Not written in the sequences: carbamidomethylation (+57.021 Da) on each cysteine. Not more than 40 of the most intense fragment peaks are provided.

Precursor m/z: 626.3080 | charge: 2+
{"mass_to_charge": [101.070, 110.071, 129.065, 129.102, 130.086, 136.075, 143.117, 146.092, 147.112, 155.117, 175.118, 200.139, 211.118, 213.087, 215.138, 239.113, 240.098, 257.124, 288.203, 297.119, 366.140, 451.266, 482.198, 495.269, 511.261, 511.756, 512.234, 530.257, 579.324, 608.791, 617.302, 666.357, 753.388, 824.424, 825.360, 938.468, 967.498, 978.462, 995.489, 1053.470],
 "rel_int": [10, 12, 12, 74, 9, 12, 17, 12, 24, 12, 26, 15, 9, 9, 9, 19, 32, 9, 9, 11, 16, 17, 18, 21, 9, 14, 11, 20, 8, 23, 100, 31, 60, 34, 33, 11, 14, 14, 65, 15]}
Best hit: QQGNASSQYLR (99%)
Molecular formula: C51H82N18O19; Precursor mass error: +0.9 ppm; Cleavages seen: 9 of 10; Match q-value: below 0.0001; Residues the ladder does not order: none
Matched peaks: 101.070 = a_1; 136.075 = Y immonium; 175.118 = y_1; 239.113 = b_2-H2O; 240.098 = b_2-NH3; 257.124 = b_2; 288.203 = y_2; 297.119 = b_3-NH3; 451.266 = y_3; 482.198 = b_5-NH3; 579.324 = y_4; 617.302 = parent-H2O++; 666.357 = y_5; 753.388 = y_6; 824.424 = y_7; 938.468 = y_8; 978.462 = y_9-NH3; 995.489 = y_9

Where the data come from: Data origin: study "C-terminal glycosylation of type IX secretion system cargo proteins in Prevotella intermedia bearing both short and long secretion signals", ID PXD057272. The sample originates from Prevotella intermedia ATCC 25611 = DSM 20706. Experimental condition: strain: ATCC 25611; medium: brain-heart infusion and tryptic soy broth with hemin, vitamin K and cysteine; time: 24 h growth. The proteins were cleaved with trypsin. Measurements were performed with Orbitrap Fusion Lumos as the instrument.